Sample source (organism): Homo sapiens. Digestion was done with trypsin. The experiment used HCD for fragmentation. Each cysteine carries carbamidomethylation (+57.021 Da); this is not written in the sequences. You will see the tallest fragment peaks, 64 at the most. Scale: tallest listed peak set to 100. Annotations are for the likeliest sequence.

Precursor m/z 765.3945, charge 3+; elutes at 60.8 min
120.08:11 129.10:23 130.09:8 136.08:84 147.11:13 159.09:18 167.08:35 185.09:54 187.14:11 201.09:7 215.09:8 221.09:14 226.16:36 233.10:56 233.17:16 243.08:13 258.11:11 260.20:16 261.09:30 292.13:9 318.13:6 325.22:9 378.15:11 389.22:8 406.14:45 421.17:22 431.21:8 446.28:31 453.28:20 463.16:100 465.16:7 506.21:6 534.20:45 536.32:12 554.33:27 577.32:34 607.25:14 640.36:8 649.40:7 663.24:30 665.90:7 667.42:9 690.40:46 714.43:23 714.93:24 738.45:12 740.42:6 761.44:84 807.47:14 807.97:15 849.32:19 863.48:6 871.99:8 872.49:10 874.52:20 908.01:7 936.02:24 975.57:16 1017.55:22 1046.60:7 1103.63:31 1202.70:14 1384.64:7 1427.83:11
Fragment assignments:
| m/z | ion |
|---|---|
| 129.10 | y1-18 |
| 130.09 | y1-17 |
| 136.08 | imm. Y |
| 147.11 | y1 |
| 159.09 | imm. W |
| 201.09 | internal AE |
| 221.09 | internal YG |
| 226.16 | internal PK |
| 233.10 | a2 |
| 243.08 | b2-18 |
| 258.11 | internal GAE |
| 260.20 | y2 |
| 261.09 | b2 |
| 292.13 | internal YGA |
| 318.13 | internal MW |
| 325.22 | internal PKV |
| 406.14 | b3-18 |
| 421.17 | internal YGAE |
| 431.21 | internal LMW |
| 446.28 | y3 |
| 453.28 | internal PKVGA |
| 463.16 | b4-18 |
| 534.20 | b5-18 |
| 554.33 | internal PKVGAT |
| 577.32 | y4 |
| 663.24 | b6-18 |
| 665.90 | y12^2 |
| 690.40 | y5 |
| 714.43 | y13^2 |
| 714.93 | y13^2+i |
| 761.44 | y6 |
| 807.47 | y14^2 |
| 807.97 | y14^2+i |
| 849.32 | b7-18 |
| 871.99 | y15^2 |
| 872.49 | y15^2+i |
| 874.52 | y7 |
| 936.02 | y17^2 |
| 975.57 | y8 |
| 1017.55 | y18^2 |
| 1046.60 | y9 |
| 1103.63 | y10 |
| 1202.70 | y11 |
| 1427.83 | y13 |
Sequence: EMYGAEWPKVGATLALMWLK
Posterior probability: 0.99
Mods: none; Mass error: -1.0 ppm; Matched intensity: 81%; Bonds covered: 17 of 19; Protein match: Glycolipid transfer protein (GLTP, Q9NZD2)